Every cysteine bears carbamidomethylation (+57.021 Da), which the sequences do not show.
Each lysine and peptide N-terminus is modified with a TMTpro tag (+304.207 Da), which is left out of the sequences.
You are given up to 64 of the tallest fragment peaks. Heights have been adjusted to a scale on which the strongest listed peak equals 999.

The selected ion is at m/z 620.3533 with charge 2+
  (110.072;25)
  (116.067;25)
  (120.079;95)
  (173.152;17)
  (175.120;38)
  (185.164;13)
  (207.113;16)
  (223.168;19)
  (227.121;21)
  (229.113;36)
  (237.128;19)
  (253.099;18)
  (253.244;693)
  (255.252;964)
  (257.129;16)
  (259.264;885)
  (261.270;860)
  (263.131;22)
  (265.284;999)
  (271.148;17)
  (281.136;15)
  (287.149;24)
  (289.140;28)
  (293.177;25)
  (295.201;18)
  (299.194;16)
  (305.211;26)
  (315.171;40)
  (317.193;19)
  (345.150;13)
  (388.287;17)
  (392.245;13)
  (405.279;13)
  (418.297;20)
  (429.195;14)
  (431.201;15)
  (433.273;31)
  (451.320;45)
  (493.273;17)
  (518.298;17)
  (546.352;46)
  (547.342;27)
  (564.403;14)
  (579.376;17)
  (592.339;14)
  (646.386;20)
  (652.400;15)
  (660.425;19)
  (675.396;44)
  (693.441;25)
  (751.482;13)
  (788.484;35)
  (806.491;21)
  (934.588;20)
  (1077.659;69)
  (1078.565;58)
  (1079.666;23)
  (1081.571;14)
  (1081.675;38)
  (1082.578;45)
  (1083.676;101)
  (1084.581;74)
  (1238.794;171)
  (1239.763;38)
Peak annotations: 175.12 y1 +R, 317.19 y3 +AA, 392.25 b1 +S, 652.40 b3 +FL, 751.48 b4 +V, 120.08 Imm-F
Sequence: SFLVGDAAR (leaning)

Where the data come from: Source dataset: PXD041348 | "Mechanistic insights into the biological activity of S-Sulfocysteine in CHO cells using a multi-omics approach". The sample was taken from Cricetulus griseus. Sample details: run type: fraction series; strain: CHO-K1 GS; material: cells; extract: tryptic peptides, high pH reversed-phase fraction; fraction: fraction 3. Digestion of the proteins employed trypsin. The instrument in this experiment was timsTOF Pro.